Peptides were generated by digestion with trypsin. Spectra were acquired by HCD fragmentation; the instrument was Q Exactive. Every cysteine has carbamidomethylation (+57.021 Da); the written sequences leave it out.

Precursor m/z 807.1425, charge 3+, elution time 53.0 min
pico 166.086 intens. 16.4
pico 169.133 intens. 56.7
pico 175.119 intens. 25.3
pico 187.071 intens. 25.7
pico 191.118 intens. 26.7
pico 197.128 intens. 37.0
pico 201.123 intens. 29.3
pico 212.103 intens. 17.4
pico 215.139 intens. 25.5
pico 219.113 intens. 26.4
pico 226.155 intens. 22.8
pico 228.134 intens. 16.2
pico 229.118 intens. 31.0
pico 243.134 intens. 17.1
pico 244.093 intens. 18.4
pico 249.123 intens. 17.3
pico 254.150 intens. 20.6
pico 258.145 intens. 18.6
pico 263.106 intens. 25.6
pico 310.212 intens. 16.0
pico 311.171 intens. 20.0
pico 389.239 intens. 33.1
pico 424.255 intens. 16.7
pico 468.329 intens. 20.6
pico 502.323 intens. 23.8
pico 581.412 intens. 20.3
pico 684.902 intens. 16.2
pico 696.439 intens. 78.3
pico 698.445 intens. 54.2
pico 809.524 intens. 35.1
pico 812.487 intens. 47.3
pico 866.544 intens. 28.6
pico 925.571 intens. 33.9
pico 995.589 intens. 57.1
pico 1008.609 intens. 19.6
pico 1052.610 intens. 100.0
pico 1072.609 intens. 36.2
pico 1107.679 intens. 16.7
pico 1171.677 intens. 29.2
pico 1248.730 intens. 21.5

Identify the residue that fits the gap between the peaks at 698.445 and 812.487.
The spacing comes out at 114.042. That corresponds to asparagine (N), residue mass 114.043.

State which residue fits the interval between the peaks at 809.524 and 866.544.
The residue mass of glycine (G) is 57.021, which matches the gap of 57.020.

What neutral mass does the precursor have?
M = (m/z − 1.00728) × 3 = 2418.406 Da.

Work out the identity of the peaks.
- PV-CO internal, 169.133
- GE internal, 187.071
- PV internal, 197.128
- ID-CO internal, 201.123
- NP internal, 212.103
- LE-CO internal, 215.139
- b4-NH3^2+, 226.155
- IN internal, 228.134
- ID internal, 229.118
- LE internal, 243.134
- GEG internal, 244.093
- GPV internal, 254.150
- y2-H2O, 258.145
- PVI internal, 310.212
- NPV internal, 311.171
- y3, 389.239
- INPV internal, 424.255
- b4, 468.329
- y4, 502.323
- b5, 581.412
- b6, 696.439
- y6, 698.445
- b7, 809.524
- y7, 812.487
- b8, 866.544
- y8, 925.571
- b9, 995.589
- y9-CH4SO, 1008.609
- b10, 1052.610
- y9, 1072.609
- y10-CH4SO, 1107.679
- y10, 1171.677
- b12, 1248.730

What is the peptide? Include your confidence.
RIVVIDIGEGPVVM(+15.99)INPVILEK (prob. 0.99)

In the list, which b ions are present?
b4, b5, b6, b7, b8, b9, b10 and b12.

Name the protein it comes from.
Peptide deformylase (def, C7GGL1), residues 62 to 83; number of other genes with the same peptide: 1.

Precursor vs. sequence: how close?
Theoretical m/z = 807.1379, thus error = +5.6 ppm.

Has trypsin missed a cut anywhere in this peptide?
Total missed: 1 (after R1).